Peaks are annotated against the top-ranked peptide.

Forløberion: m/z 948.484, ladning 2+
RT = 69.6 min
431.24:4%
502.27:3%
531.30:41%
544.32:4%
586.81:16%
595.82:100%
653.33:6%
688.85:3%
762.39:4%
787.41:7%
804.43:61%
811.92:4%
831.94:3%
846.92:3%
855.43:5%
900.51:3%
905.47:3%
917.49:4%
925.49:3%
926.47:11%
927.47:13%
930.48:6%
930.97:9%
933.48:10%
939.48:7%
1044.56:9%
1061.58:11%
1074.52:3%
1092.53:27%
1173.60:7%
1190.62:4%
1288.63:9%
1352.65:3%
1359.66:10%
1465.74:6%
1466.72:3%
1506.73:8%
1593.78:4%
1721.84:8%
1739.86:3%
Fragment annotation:
mz,ion
431.24,y4
544.32,y5
804.43,y7
1061.58,y9
531.30,y9(2+)
1190.62,y10
595.82,y10(2+)
653.33,y11(2+)
688.85,y12(2+)
762.39,y13(2+)
811.92,y14(2+)
855.43,y15(2+)
1092.53,b10
1352.65,b12
1465.74,b13
1593.78,b14
1721.84,b16
787.41,y7-NH3
1044.56,y9-NH3
1173.60,y10-NH3
586.81,y10-H2O(2+)
1288.63,y11-NH3
1359.66,y12-NH3
1506.73,y13-NH3
846.92,y15-NH3(2+)
502.27,b5-H2O
1074.52,b10-H2O
939.48,prec-H2O(2+)
Ranked matches:
1. SVSVFADETRPYLQGAR (99%)
PTMs: none | Cleavages seen: 12 of 16 | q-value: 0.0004 | Neutral mass: 1894.953 Da | Stretches of unproven order: S1-V2, T9-R10, P11-Y12, G15-A16

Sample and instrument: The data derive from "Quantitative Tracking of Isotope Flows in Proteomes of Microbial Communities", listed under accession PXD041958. Sample conditions: organism: acid mine drainage microbial community; material: biofilm; time: time point 0; setting: laboratory bioreactor, 40 °C, aerobic. Protease for the digest: trypsin. Precursors were fragmented using CID; instrument: LTQ Orbitrap Velos.